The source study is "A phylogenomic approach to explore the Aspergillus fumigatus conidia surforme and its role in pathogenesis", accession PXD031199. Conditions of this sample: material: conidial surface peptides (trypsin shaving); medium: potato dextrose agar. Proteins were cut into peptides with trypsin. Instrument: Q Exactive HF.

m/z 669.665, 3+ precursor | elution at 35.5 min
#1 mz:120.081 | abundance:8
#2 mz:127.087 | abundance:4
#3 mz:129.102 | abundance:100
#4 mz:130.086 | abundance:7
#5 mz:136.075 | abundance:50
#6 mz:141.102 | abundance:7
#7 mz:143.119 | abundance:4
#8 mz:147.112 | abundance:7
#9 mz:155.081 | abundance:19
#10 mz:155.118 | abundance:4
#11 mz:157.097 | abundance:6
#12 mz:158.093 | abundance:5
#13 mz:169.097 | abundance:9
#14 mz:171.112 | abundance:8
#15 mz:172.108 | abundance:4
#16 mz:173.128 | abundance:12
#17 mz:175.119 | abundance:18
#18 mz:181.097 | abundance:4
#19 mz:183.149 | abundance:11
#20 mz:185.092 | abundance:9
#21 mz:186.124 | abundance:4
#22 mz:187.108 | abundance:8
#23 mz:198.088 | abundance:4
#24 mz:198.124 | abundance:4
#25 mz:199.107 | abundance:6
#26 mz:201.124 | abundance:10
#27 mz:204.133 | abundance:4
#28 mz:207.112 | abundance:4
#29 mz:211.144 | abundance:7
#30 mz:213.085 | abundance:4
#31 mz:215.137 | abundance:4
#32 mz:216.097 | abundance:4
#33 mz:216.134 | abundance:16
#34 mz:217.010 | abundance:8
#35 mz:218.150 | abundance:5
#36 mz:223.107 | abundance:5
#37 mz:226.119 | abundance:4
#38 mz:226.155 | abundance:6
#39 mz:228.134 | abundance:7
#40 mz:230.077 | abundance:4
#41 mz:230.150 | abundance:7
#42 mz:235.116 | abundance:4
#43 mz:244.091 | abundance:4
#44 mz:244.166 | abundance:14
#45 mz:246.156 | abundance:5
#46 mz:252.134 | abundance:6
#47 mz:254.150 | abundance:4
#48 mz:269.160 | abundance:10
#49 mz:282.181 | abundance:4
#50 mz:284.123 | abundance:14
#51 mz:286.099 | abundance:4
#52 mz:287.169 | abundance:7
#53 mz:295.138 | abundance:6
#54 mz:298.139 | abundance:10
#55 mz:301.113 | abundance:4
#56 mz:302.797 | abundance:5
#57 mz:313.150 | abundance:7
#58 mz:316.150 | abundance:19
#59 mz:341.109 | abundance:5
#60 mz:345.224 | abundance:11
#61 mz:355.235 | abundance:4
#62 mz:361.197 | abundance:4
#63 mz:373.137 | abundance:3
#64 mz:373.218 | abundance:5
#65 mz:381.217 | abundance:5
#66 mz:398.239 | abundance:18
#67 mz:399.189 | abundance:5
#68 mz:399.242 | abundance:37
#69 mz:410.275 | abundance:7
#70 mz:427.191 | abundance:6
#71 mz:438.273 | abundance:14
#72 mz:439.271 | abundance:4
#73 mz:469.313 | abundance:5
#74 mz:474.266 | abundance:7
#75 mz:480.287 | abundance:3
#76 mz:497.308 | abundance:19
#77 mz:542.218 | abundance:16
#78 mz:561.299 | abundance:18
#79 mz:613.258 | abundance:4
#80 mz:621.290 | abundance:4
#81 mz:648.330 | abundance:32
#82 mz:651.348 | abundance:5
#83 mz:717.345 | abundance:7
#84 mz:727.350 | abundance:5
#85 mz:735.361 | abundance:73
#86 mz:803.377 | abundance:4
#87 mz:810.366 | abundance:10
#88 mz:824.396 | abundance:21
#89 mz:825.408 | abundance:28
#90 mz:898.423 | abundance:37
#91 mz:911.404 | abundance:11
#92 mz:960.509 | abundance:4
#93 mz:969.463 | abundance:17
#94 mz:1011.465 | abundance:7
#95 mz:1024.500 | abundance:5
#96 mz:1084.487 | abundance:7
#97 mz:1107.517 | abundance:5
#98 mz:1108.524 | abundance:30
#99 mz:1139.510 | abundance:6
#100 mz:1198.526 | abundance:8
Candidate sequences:
#1 SKAPLPSQNDAYSSSEVAR	0.99
Molecular formula: C84H135N25O32 | Theoretical neutral mass: 2005.9705 Da | Matched intensity: 42% | Bonds covered: 14 of 18 | Precursor neutral mass: 2005.973 Da | Residues the ladder does not order: S1-K2, P4-L5, P6-Q8
Annotated peaks: 175.119 = y1, 246.156 = y2, 345.224 = y3, 474.266 = y4, 561.299 = y5, 648.330 = y6, 735.361 = y7, 898.423 = y8, 969.463 = y9, 1084.487 = y10, 1198.526 = y11, 216.134 = b2, 287.169 = b3, 497.308 = b5, 158.093 = y1-NH3, 717.345 = y7-H2O, 803.377 = y15-H2O^2, 198.124 = b2-H2O, 199.107 = b2-NH3, 269.160 = b3-H2O, 469.313 = a5, 282.181 = int. APL, 295.138 = int. PSQ-H2O, 298.139 = int. SEV-H2O, 301.113 = int. NDA, 313.150 = int. PSQ, 316.150 = int. SEV, 410.275 = int. KAPL, 427.191 = int. PSQN, 542.218 = int. PSQND, 613.258 = int. PSQNDA, 136.075 = immonium Y